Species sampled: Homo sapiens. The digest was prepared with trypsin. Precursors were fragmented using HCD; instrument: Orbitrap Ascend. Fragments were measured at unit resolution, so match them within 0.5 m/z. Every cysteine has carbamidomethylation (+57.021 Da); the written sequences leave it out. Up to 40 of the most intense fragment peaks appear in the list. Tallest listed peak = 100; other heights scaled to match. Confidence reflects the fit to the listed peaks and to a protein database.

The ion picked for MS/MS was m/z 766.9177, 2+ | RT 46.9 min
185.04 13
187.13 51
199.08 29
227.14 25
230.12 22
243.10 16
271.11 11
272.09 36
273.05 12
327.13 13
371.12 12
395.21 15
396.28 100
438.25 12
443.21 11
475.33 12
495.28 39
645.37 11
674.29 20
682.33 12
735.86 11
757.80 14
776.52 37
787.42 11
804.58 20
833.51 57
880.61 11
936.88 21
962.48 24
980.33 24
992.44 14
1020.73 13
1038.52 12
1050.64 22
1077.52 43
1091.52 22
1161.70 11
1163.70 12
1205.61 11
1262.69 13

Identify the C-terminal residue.
The residue is arginine (R).

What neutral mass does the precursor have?
The neutral mass is 1531.821 Da, from (m/z − 1.00728) × 2.

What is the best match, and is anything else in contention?
LLTQDEGPALVPGGR[Label:13C(6)15N(4)]
Assignment confidence: 99%

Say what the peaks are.
- y_4, 396.28
- y_9, 833.51
- y_11, 1077.52
- y_5, 495.28
- y_8, 776.52
- a_2, 199.08
- b_2, 227.14
- y_10, 962.48
- p-H2O(2+), 757.80
- y_1, 185.04
- b_10, 1038.52
- b_4-H2O, 438.25
- b_6-H2O, 682.33
- y_12, 1205.61

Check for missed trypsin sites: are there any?
None were missed.

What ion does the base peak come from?
m/z 396.28: y_4, the last 4 residues (PGGR), charge 1+.

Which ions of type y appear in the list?
y1, y4, y5, y8, y9, y10, y11 and y12.

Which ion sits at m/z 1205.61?
What appears at m/z 1205.61 is y_12, namely the last 12 residues (QDEGPALVPGGR), charge 1+.